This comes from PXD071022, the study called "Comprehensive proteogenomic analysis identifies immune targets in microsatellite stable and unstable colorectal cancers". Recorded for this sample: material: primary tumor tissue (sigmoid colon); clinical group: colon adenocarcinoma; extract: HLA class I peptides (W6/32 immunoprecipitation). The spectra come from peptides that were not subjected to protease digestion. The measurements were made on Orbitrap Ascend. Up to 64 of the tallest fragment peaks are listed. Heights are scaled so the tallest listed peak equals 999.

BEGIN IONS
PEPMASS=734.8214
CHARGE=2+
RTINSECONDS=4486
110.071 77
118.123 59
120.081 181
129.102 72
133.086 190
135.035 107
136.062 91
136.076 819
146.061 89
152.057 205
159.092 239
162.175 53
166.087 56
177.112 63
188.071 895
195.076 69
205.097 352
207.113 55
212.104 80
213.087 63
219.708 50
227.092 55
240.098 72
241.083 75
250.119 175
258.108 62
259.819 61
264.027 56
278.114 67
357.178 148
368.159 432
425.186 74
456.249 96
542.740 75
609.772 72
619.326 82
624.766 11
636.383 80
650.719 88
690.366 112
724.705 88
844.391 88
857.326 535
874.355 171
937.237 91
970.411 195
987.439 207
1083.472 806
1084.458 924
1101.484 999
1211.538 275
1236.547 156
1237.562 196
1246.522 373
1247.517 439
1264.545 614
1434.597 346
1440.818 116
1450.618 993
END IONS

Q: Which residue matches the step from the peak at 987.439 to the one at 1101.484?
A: The interval measures 114.045 and matches asparagine (N), residue mass 114.043.

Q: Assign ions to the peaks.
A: b9 = 1101.48, b9-NH3 = 1084.46, imm Y = 136.08, b9-H2O = 1083.47, b10 = 1264.55, b7-NH3 = 857.33, b10-NH3 = 1247.52, y2 = 368.16, b10-H2O = 1246.52, y1 = 205.10, y9 = 1211.54, imm W = 159.09, b8 = 987.44, b8-NH3 = 970.41, int. NY-CO = 250.12, b7 = 874.36, a10 = 1236.55, int. ELN = 357.18, b2-NH3 = 241.08, b2-H2O = 240.10, int. NY = 278.11, b2 = 258.11

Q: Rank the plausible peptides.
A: QESDREELNYW
Certainty: 99%

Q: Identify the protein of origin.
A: Protein CBFA2T2 (CBFA2T2, O43439), residues 376 to 386.

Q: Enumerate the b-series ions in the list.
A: b2, b7, b8, b9 and b10.

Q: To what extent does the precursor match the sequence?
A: +1.1 ppm, based on a calculated m/z of 734.8206.

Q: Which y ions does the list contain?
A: y1, y2 and y9.